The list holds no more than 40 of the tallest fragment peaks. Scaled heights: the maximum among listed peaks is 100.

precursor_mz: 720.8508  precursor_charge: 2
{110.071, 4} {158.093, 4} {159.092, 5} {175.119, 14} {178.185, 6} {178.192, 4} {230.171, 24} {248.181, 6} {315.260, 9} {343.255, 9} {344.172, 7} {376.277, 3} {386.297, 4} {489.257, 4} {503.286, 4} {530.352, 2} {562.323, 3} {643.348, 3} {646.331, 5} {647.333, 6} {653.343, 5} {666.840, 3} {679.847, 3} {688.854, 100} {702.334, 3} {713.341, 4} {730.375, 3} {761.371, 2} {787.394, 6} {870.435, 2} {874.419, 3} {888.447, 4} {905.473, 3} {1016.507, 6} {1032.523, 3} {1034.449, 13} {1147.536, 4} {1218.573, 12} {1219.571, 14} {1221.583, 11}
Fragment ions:
- y1 +R, 175.119
- y3 +QW, 489.257
- b1 +[+229.1629]-I, 343.255
- b2 +C[+57.0215], 503.286
- b4 +SG, 647.333
- y1-NH3, 158.093
- y2-NH3, 344.172
- y8-CH4SO, 874.419
- y9-CH4SO, 1034.449
- b5-CH4SO, 730.375
- b6-CH4SO, 787.394
- b7-CH4SO, 888.447
- b8-CH4SO, 1016.507
- a1, 315.260
- a3, 562.323
- precursor-CH4SO^2+, 688.854
- immonium W, 159.092
- intact tag, 230.171
Rank 1: [+229.1629]-IC[+57.0215]SGM[+15.9949]GTQWR
Estimated confidence: 99%
Could also be: none in contention
Monoisotopic mass: 1439.6852 Da; Mass error: +1.2 ppm; Explained intensity: 68%; Bond coverage: 5 of 9; Protein match: Fatty acid synthase (FASN, P49327); Position in protein: 495-504; Organism: Homo sapiens; Precursor neutral mass: 1439.687 Da; Specificity: one end was not made by the enzyme; Order taken from the database: S3-G4, M5-T7, Q8-W9

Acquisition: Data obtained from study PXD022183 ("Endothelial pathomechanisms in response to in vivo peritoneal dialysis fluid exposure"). The sample material stems from Homo sapiens. Proteins were digested with trypsin. Tandem mass spectra were obtained on Q Exactive by means of HCD fragmentation.